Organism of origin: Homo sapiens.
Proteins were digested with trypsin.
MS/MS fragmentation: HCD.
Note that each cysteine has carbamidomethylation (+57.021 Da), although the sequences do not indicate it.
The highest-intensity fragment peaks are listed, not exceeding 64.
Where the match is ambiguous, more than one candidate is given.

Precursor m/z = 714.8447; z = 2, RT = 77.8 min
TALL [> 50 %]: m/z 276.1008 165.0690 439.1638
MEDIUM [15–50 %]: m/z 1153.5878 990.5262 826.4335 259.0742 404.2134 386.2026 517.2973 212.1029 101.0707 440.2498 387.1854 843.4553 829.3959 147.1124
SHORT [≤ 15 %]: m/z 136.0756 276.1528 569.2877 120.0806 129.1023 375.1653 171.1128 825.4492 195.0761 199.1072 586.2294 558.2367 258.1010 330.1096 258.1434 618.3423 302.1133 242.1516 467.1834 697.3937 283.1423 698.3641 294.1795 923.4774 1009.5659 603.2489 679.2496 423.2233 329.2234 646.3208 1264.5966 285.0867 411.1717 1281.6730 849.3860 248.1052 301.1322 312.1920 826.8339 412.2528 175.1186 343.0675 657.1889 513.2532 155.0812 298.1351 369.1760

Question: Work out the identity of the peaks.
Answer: 147.11 is y1 +K; 276.15 is y2 +E; 404.21 is y3 +Q; 517.30 is y4 +I; 618.34 is y5 +T; 843.46 is y7 +QP; 990.53 is y8 +F; 1153.59 is y9 +Y; 276.10 is b2 +M(ox)Q; 439.16 is b3 +Y; 586.23 is b4 +F; 129.10 is y1-18; 258.14 is y2-18; 386.20 is y3-18; 387.19 is y3-17; 697.39 is y6-18; 698.36 is y6-17; 825.45 is y7-18; 826.43 is y7-17; 212.10 is b2-64; 259.07 is b2-17; 375.17 is b3-64; 248.11 is a2; 411.17 is a3; 558.24 is a4; 171.11 is PT-28 internal; 199.11 is PT internal; 242.15 is IQ internal; 294.18 is PTI-18 internal; 312.19 is PTI internal; 440.25 is QPTI internal; 569.29 is PTIQE internal; 101.07 is Imm-Q; 120.08 is Imm-F; 136.08 is Imm-Y

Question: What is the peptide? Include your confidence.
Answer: M(ox)QYFQPTIQEK
Conf.: near certain, 99%

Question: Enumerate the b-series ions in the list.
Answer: b2, b3 and b4.

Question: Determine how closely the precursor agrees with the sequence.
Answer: Taking 714.8450 as the calculated m/z, the error equals -0.5 ppm.

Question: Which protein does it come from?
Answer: 5'-3' exoribonuclease 1 (XRN1, Q8IZH2), residues 1246 to 1256.

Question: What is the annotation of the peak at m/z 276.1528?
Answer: That's y2 at m/z 276.1528, in other words the last 2 residues (EK), charge 1+.